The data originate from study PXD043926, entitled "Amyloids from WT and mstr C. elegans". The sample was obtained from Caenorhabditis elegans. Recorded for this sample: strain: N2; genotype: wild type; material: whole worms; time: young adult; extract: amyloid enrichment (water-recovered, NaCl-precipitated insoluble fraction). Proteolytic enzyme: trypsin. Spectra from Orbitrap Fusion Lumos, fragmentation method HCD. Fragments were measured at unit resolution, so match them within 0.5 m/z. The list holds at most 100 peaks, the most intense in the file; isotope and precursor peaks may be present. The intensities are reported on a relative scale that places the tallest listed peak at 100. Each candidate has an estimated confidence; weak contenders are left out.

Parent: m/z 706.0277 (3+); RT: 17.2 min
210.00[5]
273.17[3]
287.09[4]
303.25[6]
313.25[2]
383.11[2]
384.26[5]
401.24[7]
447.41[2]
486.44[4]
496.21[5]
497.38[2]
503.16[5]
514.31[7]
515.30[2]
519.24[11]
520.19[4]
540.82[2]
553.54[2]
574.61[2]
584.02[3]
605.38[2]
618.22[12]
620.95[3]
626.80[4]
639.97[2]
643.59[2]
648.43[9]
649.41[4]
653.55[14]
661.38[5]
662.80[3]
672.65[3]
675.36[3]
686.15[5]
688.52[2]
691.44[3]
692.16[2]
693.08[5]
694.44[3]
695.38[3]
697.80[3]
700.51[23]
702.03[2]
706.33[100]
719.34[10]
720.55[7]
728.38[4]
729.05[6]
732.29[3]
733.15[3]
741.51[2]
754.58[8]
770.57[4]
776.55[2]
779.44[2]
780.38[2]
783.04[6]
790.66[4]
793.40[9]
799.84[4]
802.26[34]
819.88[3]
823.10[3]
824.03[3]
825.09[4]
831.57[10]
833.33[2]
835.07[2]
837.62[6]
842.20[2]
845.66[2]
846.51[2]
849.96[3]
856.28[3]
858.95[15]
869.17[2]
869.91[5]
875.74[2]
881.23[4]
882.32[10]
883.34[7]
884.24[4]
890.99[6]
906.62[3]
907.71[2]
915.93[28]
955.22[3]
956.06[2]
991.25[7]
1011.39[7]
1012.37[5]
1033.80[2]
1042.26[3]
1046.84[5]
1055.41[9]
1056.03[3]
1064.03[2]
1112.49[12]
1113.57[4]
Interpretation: TGKNIFASGKTEYTVSEQR (prob. 99%)
Mods: none
Formula: C91H146N26O32
Calculated mass: 2115.0596 Da
Error: +0.8 ppm
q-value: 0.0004
From protein: Large ribosomal subunit protein eL6 (rpl-6, P47991)
Residues the ladder does not order: S8-G9, S16-E17, Q18-R19
Fragment assignments:
287.09,b3
303.25,y2
401.24,b4
514.31,b5
515.30,b5+i
519.24,y4
520.19,y4+i
618.22,y5
620.95,y10^2
653.55,y17^3
661.38,b6
672.65,y18^3
693.08,y12^2
719.34,y6
728.38,y13^2
732.29,b7
802.26,y14^2
882.32,y7
883.34,y7+i
915.93,y16^2
1011.39,y8
1012.37,y8+i
1112.49,y9
1113.57,y9+i